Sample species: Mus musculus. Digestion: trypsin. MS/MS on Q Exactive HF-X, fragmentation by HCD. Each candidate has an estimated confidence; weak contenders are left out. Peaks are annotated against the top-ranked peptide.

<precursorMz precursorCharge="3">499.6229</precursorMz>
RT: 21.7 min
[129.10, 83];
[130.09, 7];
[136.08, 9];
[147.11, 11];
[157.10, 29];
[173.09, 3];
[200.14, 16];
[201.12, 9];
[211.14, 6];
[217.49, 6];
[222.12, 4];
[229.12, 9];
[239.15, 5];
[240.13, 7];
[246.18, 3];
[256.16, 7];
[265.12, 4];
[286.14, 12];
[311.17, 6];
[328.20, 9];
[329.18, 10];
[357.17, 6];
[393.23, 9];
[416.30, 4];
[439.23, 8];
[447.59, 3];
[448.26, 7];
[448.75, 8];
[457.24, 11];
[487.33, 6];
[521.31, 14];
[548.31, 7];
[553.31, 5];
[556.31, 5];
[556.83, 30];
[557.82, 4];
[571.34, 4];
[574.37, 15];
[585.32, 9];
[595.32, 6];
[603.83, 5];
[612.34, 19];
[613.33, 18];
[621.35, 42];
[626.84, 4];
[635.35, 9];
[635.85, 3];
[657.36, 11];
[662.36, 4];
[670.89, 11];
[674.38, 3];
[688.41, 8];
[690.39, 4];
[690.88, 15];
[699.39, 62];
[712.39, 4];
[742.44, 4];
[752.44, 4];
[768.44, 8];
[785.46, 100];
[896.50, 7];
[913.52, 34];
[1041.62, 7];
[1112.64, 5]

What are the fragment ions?
- y(1), 147.11
- y(3), 416.30
- y(4), 487.33
- y(5), 574.37
- y(6), 688.41
- y(7), 785.46
- y(7)++, 393.23
- y(8), 913.52
- y(9), 1041.62
- y(9)++, 521.31
- y(10)++, 556.83
- y(11)++, 621.35
- y(12)++, 670.89
- y(12)+++, 447.59
- y(13)++, 699.39
- b(2), 157.10
- b(3), 256.16
- b(7), 712.39
- y(1)-NH3, 130.09
- y(3)-NH3++, 200.14
- y(7)-NH3, 768.44
- y(8)-H2O++, 448.26
- y(8)-NH3++, 448.75
- y(10)-NH3++, 548.31
- y(11)-H2O++, 612.34
- y(13)-H2O++, 690.39
- y(13)-NH3++, 690.88
- a(2), 129.10
- internal VE-CO, 201.12
- internal VE, 229.12
- internal GVE, 286.14
- internal EAK-H2O, 311.17
- internal AKQ, 328.20
- internal EAK, 329.18
- internal EAKQ, 457.24

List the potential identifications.
1) VGVEAKQPNSAIRK	0.99